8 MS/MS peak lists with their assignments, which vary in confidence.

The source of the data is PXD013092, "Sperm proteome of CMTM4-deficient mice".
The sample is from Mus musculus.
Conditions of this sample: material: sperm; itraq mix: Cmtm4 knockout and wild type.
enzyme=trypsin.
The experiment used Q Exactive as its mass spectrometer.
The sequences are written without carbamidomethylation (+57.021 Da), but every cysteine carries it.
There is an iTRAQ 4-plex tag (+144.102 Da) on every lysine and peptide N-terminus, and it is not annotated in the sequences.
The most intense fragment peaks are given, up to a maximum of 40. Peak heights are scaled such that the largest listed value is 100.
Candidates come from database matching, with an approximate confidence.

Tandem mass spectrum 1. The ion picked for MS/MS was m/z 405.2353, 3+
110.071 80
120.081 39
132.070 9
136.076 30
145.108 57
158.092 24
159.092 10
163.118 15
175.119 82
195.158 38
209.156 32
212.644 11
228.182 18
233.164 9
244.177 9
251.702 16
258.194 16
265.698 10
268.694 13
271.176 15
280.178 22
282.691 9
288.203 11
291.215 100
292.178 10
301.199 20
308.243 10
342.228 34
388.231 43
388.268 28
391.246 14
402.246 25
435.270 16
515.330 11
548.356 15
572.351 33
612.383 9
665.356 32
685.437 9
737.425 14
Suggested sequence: no reliable match

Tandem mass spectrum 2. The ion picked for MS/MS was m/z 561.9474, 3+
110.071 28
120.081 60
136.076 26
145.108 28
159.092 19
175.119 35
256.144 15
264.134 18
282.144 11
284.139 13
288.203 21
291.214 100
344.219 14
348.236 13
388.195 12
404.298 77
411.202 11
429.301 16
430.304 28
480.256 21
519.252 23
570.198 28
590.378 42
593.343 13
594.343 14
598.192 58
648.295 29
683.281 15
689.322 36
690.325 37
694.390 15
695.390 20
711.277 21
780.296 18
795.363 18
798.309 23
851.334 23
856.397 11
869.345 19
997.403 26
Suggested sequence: unidentified

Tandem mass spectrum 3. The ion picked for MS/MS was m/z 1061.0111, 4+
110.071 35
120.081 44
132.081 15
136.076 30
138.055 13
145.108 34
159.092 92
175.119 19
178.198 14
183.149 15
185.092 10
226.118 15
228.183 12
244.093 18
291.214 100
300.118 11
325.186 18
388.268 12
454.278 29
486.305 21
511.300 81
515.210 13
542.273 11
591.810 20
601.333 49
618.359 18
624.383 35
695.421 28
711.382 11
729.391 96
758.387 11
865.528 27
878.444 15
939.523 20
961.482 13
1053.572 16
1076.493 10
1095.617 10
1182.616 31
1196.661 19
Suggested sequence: unassigned

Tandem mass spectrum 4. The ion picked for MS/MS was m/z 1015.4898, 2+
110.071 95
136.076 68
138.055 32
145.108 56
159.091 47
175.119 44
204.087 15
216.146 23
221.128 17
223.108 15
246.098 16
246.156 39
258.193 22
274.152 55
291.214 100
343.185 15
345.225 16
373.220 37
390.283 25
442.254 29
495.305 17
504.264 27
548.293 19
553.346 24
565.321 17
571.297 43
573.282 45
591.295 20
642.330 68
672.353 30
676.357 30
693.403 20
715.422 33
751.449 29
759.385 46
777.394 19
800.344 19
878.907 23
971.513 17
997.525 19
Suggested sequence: no reliable match

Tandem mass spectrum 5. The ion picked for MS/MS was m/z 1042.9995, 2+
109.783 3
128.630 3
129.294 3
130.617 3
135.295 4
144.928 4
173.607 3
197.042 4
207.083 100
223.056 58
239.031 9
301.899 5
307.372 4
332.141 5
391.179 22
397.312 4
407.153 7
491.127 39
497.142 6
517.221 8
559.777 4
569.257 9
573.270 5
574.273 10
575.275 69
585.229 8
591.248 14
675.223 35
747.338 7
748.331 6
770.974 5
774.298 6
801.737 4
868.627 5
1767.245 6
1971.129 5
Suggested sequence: unidentified

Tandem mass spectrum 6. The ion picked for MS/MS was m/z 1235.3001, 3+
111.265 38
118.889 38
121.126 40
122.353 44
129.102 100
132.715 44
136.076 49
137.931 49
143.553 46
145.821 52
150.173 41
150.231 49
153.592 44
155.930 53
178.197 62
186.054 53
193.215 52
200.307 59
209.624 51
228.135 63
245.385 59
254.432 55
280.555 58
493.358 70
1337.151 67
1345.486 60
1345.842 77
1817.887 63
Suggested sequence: unknown

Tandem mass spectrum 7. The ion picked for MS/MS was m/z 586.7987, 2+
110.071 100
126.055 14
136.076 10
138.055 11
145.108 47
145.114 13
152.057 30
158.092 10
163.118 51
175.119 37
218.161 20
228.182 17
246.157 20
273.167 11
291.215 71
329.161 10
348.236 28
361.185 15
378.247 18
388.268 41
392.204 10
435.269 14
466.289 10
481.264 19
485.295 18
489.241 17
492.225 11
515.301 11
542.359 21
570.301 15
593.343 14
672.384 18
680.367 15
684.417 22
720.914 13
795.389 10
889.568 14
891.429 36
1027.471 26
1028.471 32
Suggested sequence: TMDSSAGSK isolated at M+1 (highly likely, 90%)
Mods: only the fixed ones
Calculated monoisotopic mass: 1170.5794 Da
Share of listed intensity explained: 26%
Matched peaks:
110.071 100 n/a
126.055 14 n/a
136.076 10 n/a
138.055 11 n/a
145.108 47 intact tag
145.114 13 n/a
152.057 30 n/a
158.092 10 n/a
163.118 51 n/a
175.119 37 n/a
218.161 20 a1
228.182 17 n/a
246.157 20 b1
273.167 11 n/a
291.215 71 y1
329.161 10 n/a
348.236 28 n/a
361.185 15 n/a
378.247 18 y2
388.268 41 n/a
392.204 10 n/a
435.269 14 y3
466.289 10 n/a
481.264 19 n/a
485.295 18 n/a
489.241 17 n/a
492.225 11 b3
515.301 11 n/a
542.359 21 n/a
570.301 15 n/a
593.343 14 y5
672.384 18 n/a
680.367 15 y6
684.417 22 n/a
720.914 13 n/a
795.389 10 y7
889.568 14 n/a
891.429 36 n/a
1027.471 26 n/a
1028.471 32 n/a

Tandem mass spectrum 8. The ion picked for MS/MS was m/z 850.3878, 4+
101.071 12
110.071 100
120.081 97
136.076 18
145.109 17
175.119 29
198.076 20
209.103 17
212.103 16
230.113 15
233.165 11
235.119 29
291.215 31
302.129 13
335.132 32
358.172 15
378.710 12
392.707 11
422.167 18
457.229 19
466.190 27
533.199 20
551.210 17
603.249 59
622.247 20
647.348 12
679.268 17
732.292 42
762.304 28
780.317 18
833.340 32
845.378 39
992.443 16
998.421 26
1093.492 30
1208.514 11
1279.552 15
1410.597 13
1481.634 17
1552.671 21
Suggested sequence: unidentified